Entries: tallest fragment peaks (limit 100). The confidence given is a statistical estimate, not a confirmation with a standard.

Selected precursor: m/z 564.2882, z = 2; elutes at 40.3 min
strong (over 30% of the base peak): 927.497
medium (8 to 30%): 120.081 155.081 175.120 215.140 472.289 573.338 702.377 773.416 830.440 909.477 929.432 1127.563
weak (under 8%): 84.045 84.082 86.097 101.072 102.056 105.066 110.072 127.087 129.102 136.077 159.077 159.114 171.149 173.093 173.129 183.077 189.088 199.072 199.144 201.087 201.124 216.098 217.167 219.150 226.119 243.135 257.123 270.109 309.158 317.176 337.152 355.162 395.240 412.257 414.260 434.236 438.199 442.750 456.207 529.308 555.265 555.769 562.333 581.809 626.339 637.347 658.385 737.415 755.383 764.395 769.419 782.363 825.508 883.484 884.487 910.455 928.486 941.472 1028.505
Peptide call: EAPGAETPSLR
Confidence: very high
Other possibilities: none found
Modified residues: none
Calculated mass: 1126.5619 Da
Error: -0.0 ppm
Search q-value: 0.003
From protein: Transmembrane and ubiquitin-like domain-containing protein 1 (TMUB1, Q9BVT8)
Position in protein: 65-75
Protein's organism: Homo sapiens
Measured neutral mass: 1126.562 Da
Marked peaks: immonium E-H2O (84.045), immonium L/I (86.097), a1 (102.056), int. PG-CO (127.087), int. PG (155.081), a2 (173.093), int. SL-CO (173.129), y1 (175.120), b2-H2O (183.077), b2 (201.087), int. SL (201.124), int. APG (226.119), b4-H2O (337.152), b4 (355.162), int. PGAET (456.207), y4 (472.289), y5 (573.338), y6 (702.377), y7 (773.416), y8 (830.440), y9-H2O (909.477), y9 (927.497)

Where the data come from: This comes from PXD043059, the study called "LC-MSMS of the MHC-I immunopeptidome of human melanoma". The biological source of the sample is Homo sapiens. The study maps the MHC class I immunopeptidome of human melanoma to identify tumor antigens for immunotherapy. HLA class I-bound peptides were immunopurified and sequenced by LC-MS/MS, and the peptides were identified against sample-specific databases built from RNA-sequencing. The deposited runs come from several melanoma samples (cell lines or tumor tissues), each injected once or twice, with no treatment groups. Recorded for this sample: extract: MHC class I immunoprecipitated peptides. No protease digestion was performed before the peptides were measured. Acquisition was done on orbitrap.